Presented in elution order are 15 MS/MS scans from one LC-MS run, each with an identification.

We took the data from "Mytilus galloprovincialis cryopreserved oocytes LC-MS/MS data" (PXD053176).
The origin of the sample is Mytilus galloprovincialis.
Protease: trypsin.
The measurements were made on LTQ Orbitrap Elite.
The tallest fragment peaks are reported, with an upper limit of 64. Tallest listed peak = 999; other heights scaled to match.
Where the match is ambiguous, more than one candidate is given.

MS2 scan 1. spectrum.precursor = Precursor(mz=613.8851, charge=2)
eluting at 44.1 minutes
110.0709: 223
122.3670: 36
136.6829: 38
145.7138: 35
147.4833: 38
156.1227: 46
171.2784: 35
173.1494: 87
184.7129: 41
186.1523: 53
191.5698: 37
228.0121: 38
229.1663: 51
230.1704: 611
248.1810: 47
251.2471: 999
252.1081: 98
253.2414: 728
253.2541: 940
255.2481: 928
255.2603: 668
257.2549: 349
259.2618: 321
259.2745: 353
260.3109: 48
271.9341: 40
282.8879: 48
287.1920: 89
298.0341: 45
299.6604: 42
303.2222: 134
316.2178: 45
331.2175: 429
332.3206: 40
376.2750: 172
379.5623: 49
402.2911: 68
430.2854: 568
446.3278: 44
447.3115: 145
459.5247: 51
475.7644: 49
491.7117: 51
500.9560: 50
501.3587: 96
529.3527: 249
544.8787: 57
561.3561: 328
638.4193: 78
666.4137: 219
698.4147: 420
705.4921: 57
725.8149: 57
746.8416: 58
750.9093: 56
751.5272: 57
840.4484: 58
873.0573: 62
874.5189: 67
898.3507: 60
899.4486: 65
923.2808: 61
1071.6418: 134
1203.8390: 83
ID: [+229.1629]-TVVHNAK[+229.1629]
Reliability: good, 95%
Mods: a TMT 6/10/11-plex tag on the N-terminus and a TMT 6/10/11-plex tag on K7; Chemical formula: C49[13C]8H97N13[15N]2O14; Theoretical neutral mass: 1225.7549 Da; Mass error: +0.6 ppm; Intensity explained: 33%; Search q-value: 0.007
Annotated peaks:
* 230.17 = tag ion
* 430.29 = b_2
* 331.22 = b_1
* 698.41 = y_4
* 561.36 = y_3
* 529.35 = b_3
* 110.07 = immonium H
* 666.41 = b_4
* 376.28 = y_1
* 447.31 = y_2
* 303.22 = a_1
* 501.36 = a_3
* 638.42 = a_4
* 402.29 = a_2

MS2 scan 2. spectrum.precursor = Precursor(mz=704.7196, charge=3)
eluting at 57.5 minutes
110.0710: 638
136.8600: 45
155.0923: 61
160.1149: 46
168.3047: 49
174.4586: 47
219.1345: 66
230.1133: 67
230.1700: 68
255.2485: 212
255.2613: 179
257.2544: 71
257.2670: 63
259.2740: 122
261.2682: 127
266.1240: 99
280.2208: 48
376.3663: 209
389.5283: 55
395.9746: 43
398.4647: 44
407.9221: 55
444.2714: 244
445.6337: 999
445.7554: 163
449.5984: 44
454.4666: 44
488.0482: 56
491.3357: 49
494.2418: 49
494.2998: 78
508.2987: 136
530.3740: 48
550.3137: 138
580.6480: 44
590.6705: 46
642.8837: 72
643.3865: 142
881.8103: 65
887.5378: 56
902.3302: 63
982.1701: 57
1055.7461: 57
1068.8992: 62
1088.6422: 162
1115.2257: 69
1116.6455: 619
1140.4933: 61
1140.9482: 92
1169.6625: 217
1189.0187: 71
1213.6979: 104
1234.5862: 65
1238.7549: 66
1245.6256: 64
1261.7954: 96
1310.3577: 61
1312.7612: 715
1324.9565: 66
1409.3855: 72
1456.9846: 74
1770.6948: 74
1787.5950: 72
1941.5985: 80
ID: [+229.1629]-K[+229.1629]GQDQTPVHQTQSTV
Reliability: good, 90%
Mods: a TMT 6/10/11-plex tag on the N-terminus and a TMT 6/10/11-plex tag on K1; Chemical formula: C84[13C]8H152N24[15N]2O30; Theoretical neutral mass: 2111.1377 Da; Mass error: -0.3 ppm; Intensity explained: 37%; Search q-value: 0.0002; Source protein: Ig-like domain-containing protein (MGAL_10B015536, A0A8B6GLX4)
Annotated peaks:
* 1312.76 = b_8
* 110.07 = immonium H
* 1116.65 = b_6
* 444.27 = b_4++
* 1088.64 = a_6
* 550.31 = b_6-NH3++
* 508.30 = b_5++
* 1213.70 = b_7
* 230.17 = tag ion
* 219.13 = y_2
* 887.54 = b_4

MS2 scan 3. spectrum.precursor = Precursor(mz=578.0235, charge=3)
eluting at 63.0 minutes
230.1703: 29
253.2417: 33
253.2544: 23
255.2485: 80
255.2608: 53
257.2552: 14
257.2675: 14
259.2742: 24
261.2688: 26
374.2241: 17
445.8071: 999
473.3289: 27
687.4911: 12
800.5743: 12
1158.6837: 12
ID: [+229.1629]-K[+229.1629]QIESNTPK[+229.1629]
Reliability: good, 90%
Mods: a TMT 6/10/11-plex tag on the N-terminus, a TMT 6/10/11-plex tag on K1 and a TMT 6/10/11-plex tag on K9; Chemical formula: C68[13C]12H137N16[15N]3O22; Theoretical neutral mass: 1731.0499 Da; Mass error: -0.7 ppm; Intensity explained: 7%; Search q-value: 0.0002; Source protein: Phospholipase B-like (AM593_02106, A0A3R5SMZ5)
Annotated peaks:
* 230.17 = tag ion
* 473.33 = y_2
* 687.49 = a_2
* 800.57 = a_3
* 1158.68 = b_6

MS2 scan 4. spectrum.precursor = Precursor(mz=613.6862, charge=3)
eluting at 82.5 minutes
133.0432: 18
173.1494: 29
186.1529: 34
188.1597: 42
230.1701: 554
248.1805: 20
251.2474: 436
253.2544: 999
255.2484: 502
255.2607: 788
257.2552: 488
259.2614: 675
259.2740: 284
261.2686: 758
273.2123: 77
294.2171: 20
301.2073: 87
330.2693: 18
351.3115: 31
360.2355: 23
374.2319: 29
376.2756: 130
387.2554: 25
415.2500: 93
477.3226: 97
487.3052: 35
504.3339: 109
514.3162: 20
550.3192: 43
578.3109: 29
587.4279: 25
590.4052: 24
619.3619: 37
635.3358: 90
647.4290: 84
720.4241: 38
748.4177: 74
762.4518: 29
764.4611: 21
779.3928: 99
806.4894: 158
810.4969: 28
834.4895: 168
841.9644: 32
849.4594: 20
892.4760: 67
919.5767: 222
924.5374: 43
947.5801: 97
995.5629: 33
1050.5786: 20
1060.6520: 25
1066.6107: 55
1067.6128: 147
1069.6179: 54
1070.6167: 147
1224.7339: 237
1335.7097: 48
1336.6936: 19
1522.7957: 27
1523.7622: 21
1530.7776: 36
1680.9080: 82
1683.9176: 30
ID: [+229.1629]-K[+229.1629]C[+57.0215]SILC[+57.0215]DQK[+229.1629]
Reliability: good, 90%
Mods: a TMT 6/10/11-plex tag on the N-terminus, a TMT 6/10/11-plex tag on K1, carbamidomethylation on C2, carbamidomethylation on C6 and a TMT 6/10/11-plex tag on K9; Chemical formula: C70[13C]12H142N17[15N]3O22S2; Theoretical neutral mass: 1838.0363 Da; Mass error: +0.3 ppm; Intensity explained: 21%; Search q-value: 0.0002; Source protein: Transmembrane 9 superfamily member (MGAL_10B019171, A0A8B6BSY8)
Annotated peaks:
* 230.17 = tag ion
* 919.58 = a_4
* 834.49 = b_3
* 806.49 = a_3
* 376.28 = y_1
* 504.33 = y_2
* 779.39 = y_4
* 947.58 = b_4
* 892.48 = y_5
* 1335.71 = b_7
* 619.36 = y_3
* 487.31 = y_2-NH3
* 374.23 = b_2++
* 587.43 = b_1
* 1060.65 = b_5
* 294.22 = b_1++
* 133.04 = immonium C(cam)

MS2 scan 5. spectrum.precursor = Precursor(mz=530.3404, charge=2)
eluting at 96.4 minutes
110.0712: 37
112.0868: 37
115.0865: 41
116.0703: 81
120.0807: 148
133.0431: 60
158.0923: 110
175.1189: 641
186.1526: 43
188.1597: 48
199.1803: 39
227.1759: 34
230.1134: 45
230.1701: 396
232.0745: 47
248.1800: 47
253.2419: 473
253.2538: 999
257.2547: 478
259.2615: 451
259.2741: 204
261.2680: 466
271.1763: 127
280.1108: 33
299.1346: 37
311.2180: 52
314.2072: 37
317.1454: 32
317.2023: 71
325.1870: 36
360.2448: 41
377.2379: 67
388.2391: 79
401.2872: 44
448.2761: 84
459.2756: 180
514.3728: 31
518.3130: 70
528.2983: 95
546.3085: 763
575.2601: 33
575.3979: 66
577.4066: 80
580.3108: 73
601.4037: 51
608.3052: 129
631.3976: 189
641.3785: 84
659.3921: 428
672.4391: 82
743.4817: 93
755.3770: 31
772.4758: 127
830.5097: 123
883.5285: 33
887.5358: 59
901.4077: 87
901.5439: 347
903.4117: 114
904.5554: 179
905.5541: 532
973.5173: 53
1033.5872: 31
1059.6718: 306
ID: [+229.1629]-SAASIILR
Reliability: firm, 99%
Mods: a TMT 6/10/11-plex tag on the N-terminus; Chemical formula: C44[13C]4H87N12[15N]O13; Theoretical neutral mass: 1058.6651 Da; Mass error: +1.1 ppm; Intensity explained: 41%; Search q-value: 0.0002; Source protein: T-complex protein 1 subunit alpha (MGAL_10B085441, A0A8B6DIG2)
Annotated peaks:
* 546.31 = b_4
* 175.12 = y_1
* 659.39 = b_5
* 230.17 = tag ion
* 1059.67 = parent
* 631.40 = a_5
* 459.28 = b_3
* 271.18 = y_2-NH3
* 772.48 = b_6
* 158.09 = y_1-NH3
* 528.30 = b_4-H2O
* 743.48 = y_7
* 641.38 = b_5-H2O
* 672.44 = y_6
* 388.24 = b_2
* 317.20 = b_1
* 518.31 = a_4
* 601.40 = y_5
* 230.11 = int(AAS)
* 401.29 = y_3
* 360.24 = a_2
* 314.21 = int(SII)
* 112.09 = immonium R-NH3
* 514.37 = y_4

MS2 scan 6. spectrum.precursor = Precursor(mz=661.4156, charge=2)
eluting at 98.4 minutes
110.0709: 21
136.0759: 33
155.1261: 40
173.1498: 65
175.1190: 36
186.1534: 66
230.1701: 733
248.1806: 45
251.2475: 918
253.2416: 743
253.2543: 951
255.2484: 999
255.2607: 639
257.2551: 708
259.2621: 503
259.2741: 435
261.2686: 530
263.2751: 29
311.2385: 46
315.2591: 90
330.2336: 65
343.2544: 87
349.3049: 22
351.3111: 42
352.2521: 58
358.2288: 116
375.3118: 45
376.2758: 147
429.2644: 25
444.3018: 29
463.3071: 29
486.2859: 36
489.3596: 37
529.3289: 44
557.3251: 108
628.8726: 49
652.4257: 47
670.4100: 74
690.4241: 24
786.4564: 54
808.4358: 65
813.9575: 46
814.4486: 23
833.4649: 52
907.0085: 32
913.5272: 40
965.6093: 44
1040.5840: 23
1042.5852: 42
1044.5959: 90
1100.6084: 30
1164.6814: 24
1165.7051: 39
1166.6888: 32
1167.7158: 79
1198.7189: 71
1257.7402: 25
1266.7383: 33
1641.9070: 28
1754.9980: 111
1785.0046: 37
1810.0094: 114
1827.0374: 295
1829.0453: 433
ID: [+229.1629]-QAGAIYLK[+229.1629]
Reliability: good, 90%
Mods: a TMT 6/10/11-plex tag on the N-terminus and a TMT 6/10/11-plex tag on K8; Chemical formula: C56[13C]8H106N12[15N]2O15; Theoretical neutral mass: 1320.8171 Da; Mass error: -0.4 ppm; Intensity explained: 14%; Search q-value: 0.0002
Annotated peaks:
* 230.17 = tag ion
* 376.28 = y_1
* 358.23 = b_1
* 557.33 = b_4
* 670.41 = b_5
* 330.23 = a_1
* 833.46 = b_6
* 652.43 = y_3
* 529.33 = a_4
* 489.36 = y_2
* 486.29 = b_3
* 136.08 = immonium Y
* 429.26 = b_2

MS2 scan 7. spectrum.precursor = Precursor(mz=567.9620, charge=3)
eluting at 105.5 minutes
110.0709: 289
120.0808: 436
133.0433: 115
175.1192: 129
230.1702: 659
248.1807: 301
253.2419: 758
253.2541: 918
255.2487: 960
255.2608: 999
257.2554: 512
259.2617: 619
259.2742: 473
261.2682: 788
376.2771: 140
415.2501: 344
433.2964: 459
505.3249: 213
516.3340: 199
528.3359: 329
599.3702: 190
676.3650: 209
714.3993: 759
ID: [+229.1629]-GQLADFTC[+57.0215]M[+15.9949]GK[+229.1629]
Reliability: firm, 99%
Mods: a TMT 6/10/11-plex tag on the N-terminus, carbamidomethylation on C8, oxidation on M9 and a TMT 6/10/11-plex tag on K11; Chemical formula: C67[13C]8H122N16[15N]2O22S2; Theoretical neutral mass: 1700.8632 Da; Mass error: +0.6 ppm; Intensity explained: 36%; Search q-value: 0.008; Source protein: Uncharacterized protein (MGAL_10B007857, A0A8B6DKJ4)
Annotated peaks:
* 714.40 = b_5
* 230.17 = tag ion
* 433.30 = y_2
* 120.08 = immonium F
* 415.25 = b_2
* 528.34 = b_3
* 676.37 = y_4-CH4SO
* 516.33 = y_3-CH4SO
* 599.37 = b_4
* 376.28 = y_1
* 133.04 = immonium C(cam)

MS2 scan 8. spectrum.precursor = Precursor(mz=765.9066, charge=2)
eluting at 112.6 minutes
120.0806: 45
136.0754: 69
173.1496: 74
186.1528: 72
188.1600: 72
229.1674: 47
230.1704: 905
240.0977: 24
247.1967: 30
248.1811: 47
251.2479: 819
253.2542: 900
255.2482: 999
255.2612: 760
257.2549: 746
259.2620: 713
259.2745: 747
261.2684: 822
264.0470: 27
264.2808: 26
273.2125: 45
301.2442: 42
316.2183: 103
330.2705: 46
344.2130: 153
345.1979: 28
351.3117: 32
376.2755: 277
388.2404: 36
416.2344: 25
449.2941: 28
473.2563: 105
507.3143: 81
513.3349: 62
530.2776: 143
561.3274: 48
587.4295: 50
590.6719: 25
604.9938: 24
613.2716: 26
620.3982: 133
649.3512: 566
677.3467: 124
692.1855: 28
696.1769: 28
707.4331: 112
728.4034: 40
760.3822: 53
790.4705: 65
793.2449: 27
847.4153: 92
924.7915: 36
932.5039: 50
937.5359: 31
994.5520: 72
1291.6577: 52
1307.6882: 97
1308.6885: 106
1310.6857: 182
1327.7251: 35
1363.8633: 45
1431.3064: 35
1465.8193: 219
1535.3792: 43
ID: [+229.1629]-NEGFM[+15.9949]SLMK[+229.1629]
Reliability: good, 90%
Mods: a TMT 6/10/11-plex tag on the N-terminus, oxidation on M5 and a TMT 6/10/11-plex tag on K9; Chemical formula: C61[13C]8H113N13[15N]2O19S2; Theoretical neutral mass: 1529.7988 Da; Mass error: -0.1 ppm; Intensity explained: 26%; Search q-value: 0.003; Source protein: ADP/ATP translocase (MGAL_10B012675, A0A8B6GV47)
Annotated peaks:
* 230.17 = tag ion
* 649.35 = a_4
* 376.28 = y_1
* 344.21 = b_1
* 530.28 = b_3
* 620.40 = y_3
* 677.35 = b_4
* 707.43 = y_4
* 473.26 = b_2
* 316.22 = a_1
* 847.42 = b_6-CH4SO
* 507.31 = y_2
* 790.47 = y_5-CH4SO
* 760.38 = b_5-CH4SO
* 120.08 = immonium F
* 937.54 = y_6-CH4SO

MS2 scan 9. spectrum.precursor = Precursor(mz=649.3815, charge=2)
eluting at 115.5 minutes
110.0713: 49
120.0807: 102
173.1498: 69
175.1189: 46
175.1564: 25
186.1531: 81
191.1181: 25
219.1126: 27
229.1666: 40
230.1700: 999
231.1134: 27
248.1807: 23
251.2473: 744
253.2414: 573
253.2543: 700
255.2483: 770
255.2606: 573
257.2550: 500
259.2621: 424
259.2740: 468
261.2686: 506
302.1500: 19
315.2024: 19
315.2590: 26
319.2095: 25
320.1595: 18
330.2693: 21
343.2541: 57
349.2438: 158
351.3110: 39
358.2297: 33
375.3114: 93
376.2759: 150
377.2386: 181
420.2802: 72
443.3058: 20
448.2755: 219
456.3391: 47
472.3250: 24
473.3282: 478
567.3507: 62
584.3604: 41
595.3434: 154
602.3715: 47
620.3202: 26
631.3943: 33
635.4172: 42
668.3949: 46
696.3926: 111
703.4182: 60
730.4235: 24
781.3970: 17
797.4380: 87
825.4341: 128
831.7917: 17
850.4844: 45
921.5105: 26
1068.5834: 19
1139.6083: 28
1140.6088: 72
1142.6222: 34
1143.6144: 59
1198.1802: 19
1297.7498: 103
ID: [+229.1629]-FAFTEPK[+229.1629]
Reliability: firm, 99%
Mods: a TMT 6/10/11-plex tag on the N-terminus and a TMT 6/10/11-plex tag on K7; Chemical formula: C57[13C]8H98N10[15N]2O15; Theoretical neutral mass: 1296.7484 Da; Mass error: +0.1 ppm; Intensity explained: 34%; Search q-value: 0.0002; Source protein: cellulase (MGAL_10B058072, A0A8B6CAT4)
Annotated peaks:
* 230.17 = tag ion
* 473.33 = y_2
* 448.28 = b_2
* 377.24 = b_1
* 349.24 = a_1
* 595.34 = b_3
* 376.28 = y_1
* 825.43 = b_5
* 696.39 = b_4
* 1297.75 = parent
* 120.08 = immonium F
* 797.44 = a_5
* 420.28 = a_2
* 567.35 = a_3
* 703.42 = y_4
* 602.37 = y_3
* 668.39 = a_4
* 850.48 = y_5
* 584.36 = y_3-H2O
* 302.15 = int(AFT-H2O)
* 320.16 = int(AFT)

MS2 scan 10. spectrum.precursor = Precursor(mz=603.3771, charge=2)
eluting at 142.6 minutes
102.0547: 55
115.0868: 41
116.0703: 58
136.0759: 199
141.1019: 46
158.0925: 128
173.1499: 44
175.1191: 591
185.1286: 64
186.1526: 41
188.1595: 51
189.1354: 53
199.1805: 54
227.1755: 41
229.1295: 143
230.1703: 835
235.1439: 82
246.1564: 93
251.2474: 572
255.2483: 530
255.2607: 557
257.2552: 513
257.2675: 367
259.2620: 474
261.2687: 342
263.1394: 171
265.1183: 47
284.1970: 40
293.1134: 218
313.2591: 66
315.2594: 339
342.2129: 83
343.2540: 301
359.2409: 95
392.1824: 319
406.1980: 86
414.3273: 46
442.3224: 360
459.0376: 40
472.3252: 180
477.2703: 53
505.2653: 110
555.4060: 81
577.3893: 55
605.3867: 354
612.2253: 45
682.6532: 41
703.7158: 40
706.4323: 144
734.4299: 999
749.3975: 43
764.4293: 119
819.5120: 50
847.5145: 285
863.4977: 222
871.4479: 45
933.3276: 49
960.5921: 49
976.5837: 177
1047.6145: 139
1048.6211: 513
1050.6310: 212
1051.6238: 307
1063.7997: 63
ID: [+229.1629]-IVYEILAR
Reliability: firm, 99%
Mods: a TMT 6/10/11-plex tag on the N-terminus; Chemical formula: C54[13C]4H97N12[15N]O14; Theoretical neutral mass: 1204.7382 Da; Mass error: +1.2 ppm; Intensity explained: 49%; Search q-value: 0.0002; Source protein: Anoctamin (MGAL_10B007630, A0A8B6D6T7)
Annotated peaks:
* 734.43 = b_4
* 230.17 = tag ion
* 175.12 = y_1
* 442.32 = b_2
* 605.39 = b_3
* 315.26 = a_1
* 392.18 = int(VYE)
* 343.25 = b_1
* 847.51 = b_5
* 863.50 = y_7
* 136.08 = immonium Y
* 472.33 = y_4
* 706.43 = a_4
* 229.13 = y_2-NH3
* 158.09 = y_1-NH3
* 764.43 = y_6
* 505.27 = int(VYEI)
* 359.24 = y_3
* 246.16 = y_2
* 406.20 = int(YEI)
* 342.21 = y_3-NH3
* 577.39 = a_3
* 102.05 = immonium E
* 960.59 = b_6
* 414.33 = a_2

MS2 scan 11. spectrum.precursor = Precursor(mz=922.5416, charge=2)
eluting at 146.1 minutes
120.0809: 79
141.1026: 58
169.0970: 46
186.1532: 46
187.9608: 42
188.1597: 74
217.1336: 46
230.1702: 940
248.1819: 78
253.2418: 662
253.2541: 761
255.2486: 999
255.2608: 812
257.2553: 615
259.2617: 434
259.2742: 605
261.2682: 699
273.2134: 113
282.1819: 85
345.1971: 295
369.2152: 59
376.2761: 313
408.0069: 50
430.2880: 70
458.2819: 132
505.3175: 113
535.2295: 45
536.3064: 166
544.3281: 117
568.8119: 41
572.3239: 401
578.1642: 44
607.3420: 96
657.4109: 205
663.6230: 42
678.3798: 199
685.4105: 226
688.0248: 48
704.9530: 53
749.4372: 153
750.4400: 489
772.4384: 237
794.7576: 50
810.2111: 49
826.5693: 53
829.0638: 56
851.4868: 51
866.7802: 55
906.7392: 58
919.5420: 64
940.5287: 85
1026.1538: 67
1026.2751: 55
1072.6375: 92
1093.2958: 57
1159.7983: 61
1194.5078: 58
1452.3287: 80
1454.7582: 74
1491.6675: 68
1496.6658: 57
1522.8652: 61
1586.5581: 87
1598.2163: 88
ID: [+229.1629]-DLNLSPALIAAC[+57.0215]K[+229.1629]
Reliability: firm, 99%
Mods: a TMT 6/10/11-plex tag on the N-terminus, carbamidomethylation on C12 and a TMT 6/10/11-plex tag on K13; Chemical formula: C76[13C]8H144N18[15N]2O23S; Theoretical neutral mass: 1843.0643 Da; Mass error: +2.4 ppm; Intensity explained: 35%; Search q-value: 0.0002; Source protein: Succinate dehydrogenase (Ubiquinone) cytochrome b560 subunit (MGAL_10B013900, A0A8B6HKE5)
Annotated peaks:
* 230.17 = tag ion
* 750.44 = y_12++
* 572.32 = b_3
* 376.28 = y_1
* 345.20 = b_1
* 772.44 = b_5
* 685.41 = b_4
* 657.41 = a_4
* 678.38 = y_4
* 536.31 = y_2
* 458.28 = b_2
* 544.33 = a_3
* 607.34 = y_3
* 1072.64 = y_8
* 940.53 = b_7
* 282.18 = int(PAL)
* 430.29 = a_2
* 369.22 = int(LSPA)
* 851.49 = b_6-H2O

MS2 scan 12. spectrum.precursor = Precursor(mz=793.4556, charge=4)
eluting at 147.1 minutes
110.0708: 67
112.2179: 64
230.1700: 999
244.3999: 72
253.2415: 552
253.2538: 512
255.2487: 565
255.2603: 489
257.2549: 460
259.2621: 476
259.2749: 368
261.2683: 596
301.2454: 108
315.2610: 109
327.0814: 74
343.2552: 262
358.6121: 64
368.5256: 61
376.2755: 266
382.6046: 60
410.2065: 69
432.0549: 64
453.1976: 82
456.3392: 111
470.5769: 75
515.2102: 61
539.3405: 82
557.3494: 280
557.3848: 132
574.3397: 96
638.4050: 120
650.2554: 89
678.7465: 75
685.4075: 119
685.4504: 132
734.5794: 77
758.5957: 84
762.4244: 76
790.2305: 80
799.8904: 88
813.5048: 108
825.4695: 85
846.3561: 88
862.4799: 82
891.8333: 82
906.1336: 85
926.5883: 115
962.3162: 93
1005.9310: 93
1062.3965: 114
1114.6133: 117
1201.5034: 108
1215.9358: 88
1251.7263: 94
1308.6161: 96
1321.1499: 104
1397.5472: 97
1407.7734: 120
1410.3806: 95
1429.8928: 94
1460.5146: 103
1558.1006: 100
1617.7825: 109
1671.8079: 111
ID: [+229.1629]-LLTQQIQGLQSQLK[+229.1629]NEGADAAEK[+229.1629]
Reliability: good, 90%
Mods: a TMT 6/10/11-plex tag on the N-terminus, a TMT 6/10/11-plex tag on K14 and a TMT 6/10/11-plex tag on K23; Chemical formula: C129[13C]12H239N34[15N]3O44; Theoretical neutral mass: 3169.7915 Da; Mass error: +0.6 ppm; Intensity explained: 23%; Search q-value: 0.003; Source protein: Dolichyl-diphosphooligosaccharide--protein glycosyltransferase subunit 1 (MGAL_10B066712, A0A8B6DCU4)
Annotated peaks:
* 230.17 = tag ion
* 376.28 = y_1
* 343.26 = b_1
* 685.45 = b_4
* 557.38 = b_3
* 1114.61 = y_17-NH3++
* 926.59 = b_6
* 456.34 = b_2
* 315.26 = a_1
* 813.50 = b_5
* 762.42 = y_5

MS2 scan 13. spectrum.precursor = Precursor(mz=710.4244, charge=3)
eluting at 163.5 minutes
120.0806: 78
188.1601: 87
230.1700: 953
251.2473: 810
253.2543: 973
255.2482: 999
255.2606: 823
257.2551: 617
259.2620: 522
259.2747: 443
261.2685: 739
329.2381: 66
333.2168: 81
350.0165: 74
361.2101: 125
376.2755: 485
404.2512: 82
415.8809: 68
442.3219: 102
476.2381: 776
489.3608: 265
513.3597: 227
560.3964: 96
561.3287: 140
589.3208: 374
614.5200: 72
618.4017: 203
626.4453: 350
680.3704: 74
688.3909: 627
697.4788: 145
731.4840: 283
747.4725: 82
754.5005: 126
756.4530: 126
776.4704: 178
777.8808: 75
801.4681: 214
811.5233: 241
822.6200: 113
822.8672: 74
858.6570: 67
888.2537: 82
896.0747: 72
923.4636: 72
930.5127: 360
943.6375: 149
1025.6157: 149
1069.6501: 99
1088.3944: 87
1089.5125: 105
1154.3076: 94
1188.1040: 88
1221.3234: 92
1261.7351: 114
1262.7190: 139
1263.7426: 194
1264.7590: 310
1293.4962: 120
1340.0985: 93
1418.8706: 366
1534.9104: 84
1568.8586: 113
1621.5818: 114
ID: [+229.1629]-VIALAGGVDNTISEAIK[+229.1629]
Reliability: firm, 99%
Mods: a TMT 6/10/11-plex tag on the N-terminus and a TMT 6/10/11-plex tag on K17; Chemical formula: C89[13C]8H167N21[15N]2O29; Theoretical neutral mass: 2128.2509 Da; Mass error: +0.2 ppm; Intensity explained: 25%; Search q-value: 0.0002; Source protein: Metallo-beta-lactamase domain-containing protein (MGAL_10B050781, A0A8B6EC04)
Annotated peaks:
* 230.17 = tag ion
* 688.39 = y_11++
* 376.28 = y_1
* 626.45 = b_4
* 489.36 = y_2
* 811.52 = b_7
* 513.36 = b_3
* 776.47 = y_5
* 1025.62 = b_9
* 697.48 = b_5
* 754.50 = b_6
* 442.32 = b_2
* 560.40 = y_3
* 329.24 = b_1

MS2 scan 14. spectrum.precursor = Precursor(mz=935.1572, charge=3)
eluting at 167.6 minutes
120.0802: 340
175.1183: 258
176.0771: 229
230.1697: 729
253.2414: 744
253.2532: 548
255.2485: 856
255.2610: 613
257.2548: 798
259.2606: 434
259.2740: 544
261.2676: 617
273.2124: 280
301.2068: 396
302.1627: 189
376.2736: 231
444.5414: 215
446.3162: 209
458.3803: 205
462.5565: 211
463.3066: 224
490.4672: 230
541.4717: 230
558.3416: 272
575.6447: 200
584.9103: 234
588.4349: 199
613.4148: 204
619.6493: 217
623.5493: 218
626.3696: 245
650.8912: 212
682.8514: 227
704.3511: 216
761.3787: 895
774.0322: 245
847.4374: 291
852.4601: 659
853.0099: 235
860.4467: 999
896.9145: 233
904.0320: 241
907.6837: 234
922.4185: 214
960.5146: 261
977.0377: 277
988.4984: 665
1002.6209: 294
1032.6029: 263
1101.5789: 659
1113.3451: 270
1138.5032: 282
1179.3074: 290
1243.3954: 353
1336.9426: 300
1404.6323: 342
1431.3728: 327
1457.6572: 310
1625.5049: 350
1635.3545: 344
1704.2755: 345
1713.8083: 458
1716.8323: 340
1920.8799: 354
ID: [+229.1629]-SWNSGVQLTFSTLAETPEYSK[+229.1629]
Reliability: good, 90%
Mods: a TMT 6/10/11-plex tag on the N-terminus and a TMT 6/10/11-plex tag on K21; Chemical formula: C121[13C]8H197N27[15N]2O40; Theoretical neutral mass: 2802.4482 Da; Mass error: +0.6 ppm; Intensity explained: 25%; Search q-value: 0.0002
Annotated peaks:
* 860.45 = b_6
* 761.38 = b_5
* 230.17 = tag ion
* 988.50 = b_7
* 852.46 = y_5
* 1101.58 = b_8
* 120.08 = immonium F
* 626.37 = y_3
* 376.27 = y_1
* 463.31 = y_2
* 704.35 = b_4

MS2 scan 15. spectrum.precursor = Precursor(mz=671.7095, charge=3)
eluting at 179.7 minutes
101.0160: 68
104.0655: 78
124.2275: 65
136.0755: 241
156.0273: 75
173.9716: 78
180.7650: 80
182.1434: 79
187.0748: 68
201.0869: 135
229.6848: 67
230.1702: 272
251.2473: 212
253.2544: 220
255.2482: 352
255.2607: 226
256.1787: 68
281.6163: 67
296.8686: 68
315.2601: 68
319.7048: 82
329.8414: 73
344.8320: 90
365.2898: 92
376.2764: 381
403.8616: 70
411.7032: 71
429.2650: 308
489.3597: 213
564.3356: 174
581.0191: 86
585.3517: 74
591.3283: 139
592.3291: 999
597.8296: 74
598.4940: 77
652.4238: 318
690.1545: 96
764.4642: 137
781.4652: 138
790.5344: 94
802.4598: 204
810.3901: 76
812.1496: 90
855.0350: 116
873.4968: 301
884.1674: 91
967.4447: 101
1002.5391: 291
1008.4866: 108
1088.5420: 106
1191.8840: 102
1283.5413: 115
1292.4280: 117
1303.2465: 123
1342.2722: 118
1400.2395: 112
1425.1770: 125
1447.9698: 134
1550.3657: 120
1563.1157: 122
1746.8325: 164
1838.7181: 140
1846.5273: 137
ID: [+229.1629]-AQYPIAEMVEYLK[+229.1629]
Reliability: firm, 99%
Mods: a TMT 6/10/11-plex tag on the N-terminus and a TMT 6/10/11-plex tag on K13; Chemical formula: C88[13C]8H151N17[15N]2O25S; Theoretical neutral mass: 2012.1058 Da; Mass error: +0.4 ppm; Intensity explained: 40%; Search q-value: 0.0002; Source protein: NAD(P) transhydrogenase, mitochondrial (MGAL_10B079845, A0A8B6HSX3)
Annotated peaks:
* 592.33 = b_3
* 376.28 = y_1
* 652.42 = y_3
* 429.27 = b_2
* 873.50 = b_6
* 1002.54 = b_7
* 230.17 = tag ion
* 136.08 = immonium Y
* 489.36 = y_2
* 802.46 = b_5
* 564.34 = a_3
* 781.47 = y_4